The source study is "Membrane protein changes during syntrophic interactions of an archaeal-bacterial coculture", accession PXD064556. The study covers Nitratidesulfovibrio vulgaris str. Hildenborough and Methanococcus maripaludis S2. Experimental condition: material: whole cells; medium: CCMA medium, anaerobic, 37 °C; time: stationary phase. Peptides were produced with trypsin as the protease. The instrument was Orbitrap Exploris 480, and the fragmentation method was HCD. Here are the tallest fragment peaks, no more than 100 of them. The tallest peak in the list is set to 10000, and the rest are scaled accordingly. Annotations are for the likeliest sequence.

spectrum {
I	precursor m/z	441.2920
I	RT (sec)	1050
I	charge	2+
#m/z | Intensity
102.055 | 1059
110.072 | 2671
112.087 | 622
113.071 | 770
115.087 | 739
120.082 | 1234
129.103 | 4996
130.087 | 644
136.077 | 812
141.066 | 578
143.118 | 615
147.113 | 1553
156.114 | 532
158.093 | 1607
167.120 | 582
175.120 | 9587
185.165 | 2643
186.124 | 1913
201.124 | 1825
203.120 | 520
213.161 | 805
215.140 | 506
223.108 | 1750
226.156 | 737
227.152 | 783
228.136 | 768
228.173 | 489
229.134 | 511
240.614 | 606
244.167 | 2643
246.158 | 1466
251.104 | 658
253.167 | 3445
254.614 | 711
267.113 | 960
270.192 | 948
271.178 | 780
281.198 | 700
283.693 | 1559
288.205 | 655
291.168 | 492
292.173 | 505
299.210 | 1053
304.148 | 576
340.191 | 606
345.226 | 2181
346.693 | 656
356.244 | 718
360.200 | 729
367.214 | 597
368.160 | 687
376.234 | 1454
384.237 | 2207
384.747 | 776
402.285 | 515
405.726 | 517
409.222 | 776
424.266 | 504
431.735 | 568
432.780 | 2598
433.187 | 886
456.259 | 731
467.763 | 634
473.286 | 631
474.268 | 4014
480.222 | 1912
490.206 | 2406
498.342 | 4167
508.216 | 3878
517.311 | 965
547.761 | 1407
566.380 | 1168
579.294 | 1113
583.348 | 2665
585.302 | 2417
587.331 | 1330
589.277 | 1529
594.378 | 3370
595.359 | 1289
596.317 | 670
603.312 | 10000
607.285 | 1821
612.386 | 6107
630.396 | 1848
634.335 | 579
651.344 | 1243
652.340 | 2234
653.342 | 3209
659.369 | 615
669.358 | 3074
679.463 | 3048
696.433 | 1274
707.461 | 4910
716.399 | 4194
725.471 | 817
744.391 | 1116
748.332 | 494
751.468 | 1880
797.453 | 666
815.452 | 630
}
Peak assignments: 175.120 is y1 | 288.205 is y2 | 498.342 is y4 | 612.386 is y5 | 384.747 is y6^2 | 270.192 is b2 | 384.237 is b3 | 594.378 is b5 | 707.461 is b6 | 158.093 is y1-17 | 271.178 is y2-17 | 595.359 is y5-17 | 751.468 is y6-17 | 376.234 is y6-17^2 | 253.167 is b2-17 | 367.214 is b3-17 | 345.226 is b6-18^2 | 356.244 is a3 | 566.380 is a5 | 679.463 is a6 | 432.780 is parent-17^2 | 112.087 is immonium R-17
Hits:
- LRNPLLR | 98%
Modifications: none
Chemical formula: C39H72N14O9
Theoretical neutral mass: 880.5607 Da
Explained intensity: 33%
Cleavages seen: 5 of 6
Protein: Sensory box protein (DVU_2590, Q728L3)